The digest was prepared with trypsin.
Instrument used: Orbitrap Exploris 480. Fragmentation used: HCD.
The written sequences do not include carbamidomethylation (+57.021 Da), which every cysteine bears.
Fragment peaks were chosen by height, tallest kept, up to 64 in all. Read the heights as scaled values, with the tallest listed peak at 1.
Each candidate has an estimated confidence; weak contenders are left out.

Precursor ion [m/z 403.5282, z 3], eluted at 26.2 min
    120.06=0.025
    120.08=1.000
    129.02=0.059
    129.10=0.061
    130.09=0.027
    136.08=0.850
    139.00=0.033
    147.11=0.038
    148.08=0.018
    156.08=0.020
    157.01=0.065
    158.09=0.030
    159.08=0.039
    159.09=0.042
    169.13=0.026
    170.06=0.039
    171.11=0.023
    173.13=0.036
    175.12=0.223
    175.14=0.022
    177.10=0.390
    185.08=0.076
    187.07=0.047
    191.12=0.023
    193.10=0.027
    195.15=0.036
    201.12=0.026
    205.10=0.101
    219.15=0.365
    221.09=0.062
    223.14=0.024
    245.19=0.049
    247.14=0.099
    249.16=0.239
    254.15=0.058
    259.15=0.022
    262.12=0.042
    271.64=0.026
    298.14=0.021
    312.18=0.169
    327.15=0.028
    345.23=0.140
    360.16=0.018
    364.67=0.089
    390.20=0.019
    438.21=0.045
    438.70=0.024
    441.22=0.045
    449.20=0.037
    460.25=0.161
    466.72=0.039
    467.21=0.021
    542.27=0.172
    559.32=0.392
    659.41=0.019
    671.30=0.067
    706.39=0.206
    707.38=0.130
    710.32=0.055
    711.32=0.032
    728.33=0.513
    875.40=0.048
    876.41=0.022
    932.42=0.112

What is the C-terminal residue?
Arginine (R)

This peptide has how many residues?
It contains 10 residues.

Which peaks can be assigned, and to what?
  175.12 y1 +R
  312.18 y2 +H
  441.22 y3 +E
  542.27 y4 +T
  271.64 y4++
  671.30 y5 +E
  728.33 y6 +G
  364.67 y6++
  875.40 y7 +F
  438.21 y7++
  932.42 y8 +G
  466.72 y8++
  158.09 y1-NH3
  327.15 y5-H2O++
  710.32 y6-H2O
  711.32 y6-NH3
  249.16 a2
  159.08 int(GE-CO)
  177.10 int(GF-CO)
  187.07 int(GE)
  193.10 int(YG-CO)
  205.10 int(GF)
  221.09 int(YG)
  262.12 int(GFG)
  120.08 imm. F
  136.08 imm. Y

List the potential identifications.
LYGFGETEHR, probability 0.99

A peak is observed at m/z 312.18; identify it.
The peak at m/z 312.18 is y2: the last 2 residues (HR), charge 1+.

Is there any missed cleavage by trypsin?
None.

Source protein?
Maltase-glucoamylase (MGAM, O43451), residues 1131 to 1140.